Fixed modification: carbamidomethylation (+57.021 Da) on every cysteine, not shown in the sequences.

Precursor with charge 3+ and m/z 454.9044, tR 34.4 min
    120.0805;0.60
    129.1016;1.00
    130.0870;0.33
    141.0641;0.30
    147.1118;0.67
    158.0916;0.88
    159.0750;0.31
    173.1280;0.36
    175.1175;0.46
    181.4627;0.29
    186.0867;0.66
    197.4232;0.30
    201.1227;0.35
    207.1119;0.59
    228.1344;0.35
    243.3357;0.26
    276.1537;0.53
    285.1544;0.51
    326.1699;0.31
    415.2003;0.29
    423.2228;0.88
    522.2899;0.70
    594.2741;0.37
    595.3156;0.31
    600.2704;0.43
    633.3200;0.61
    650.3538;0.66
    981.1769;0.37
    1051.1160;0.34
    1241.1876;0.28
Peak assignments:
147.1118,y(1) +K
276.1537,y(2) +E
423.2228,y(3) +F
522.2899,y(4) +V
650.3538,y(5) +Q
186.0867,b(2) +NA
285.1544,b(3) +V
600.2704,b(6) +SNN
129.1016,y(1)-H2O
130.0870,y(1)-NH3
633.3200,y(5)-NH3
158.0916,a(2)
228.1344,internal NI
120.0805,immonium F
Peptide: NAVSNNIQVFEK
Est. probability: 0.99
Mods: none
Matched intensity: 62%
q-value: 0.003
Protein's organism: Caenorhabditis elegans
Measured neutral mass: 1361.691 Da
Residues the ladder does not order: N1-A2, S4-N6

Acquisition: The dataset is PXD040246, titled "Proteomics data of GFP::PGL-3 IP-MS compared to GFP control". The analysed material came from Caenorhabditis elegans. Immunoprecipitation-mass spectrometry was used to identify protein components of PGL granules in heat-stressed Caenorhabditis elegans embryos. GFP::PGL-3 was pulled down with GFP-Trap beads from extracts of embryos grown at 26 °C and compared with a GFP-only control pull-down. Sample details: material: embryos; treatment: heat stress (26 °C); extract: GFP-Trap immunoprecipitation. The digestion used trypsin. Spectra were recorded on Orbitrap Exploris 480 using HCD fragmentation.